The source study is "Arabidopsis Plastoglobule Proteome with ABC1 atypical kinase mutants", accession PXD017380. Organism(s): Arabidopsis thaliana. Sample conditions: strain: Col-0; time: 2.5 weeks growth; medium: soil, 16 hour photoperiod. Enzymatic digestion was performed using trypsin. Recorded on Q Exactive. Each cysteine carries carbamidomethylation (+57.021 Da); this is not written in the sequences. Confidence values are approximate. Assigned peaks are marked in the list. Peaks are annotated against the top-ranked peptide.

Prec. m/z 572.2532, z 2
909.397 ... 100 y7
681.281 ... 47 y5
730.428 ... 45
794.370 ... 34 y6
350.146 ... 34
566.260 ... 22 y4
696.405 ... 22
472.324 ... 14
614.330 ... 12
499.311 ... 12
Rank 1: SFDIDFDER [0.99]
Molecular formula: C50H70N12O19
Monoisotopic mass: 1142.4880 Da
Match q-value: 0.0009
Neutral mass: 1142.492 Da
Residues whose order the peaks leave open: S1-F2, F6-R9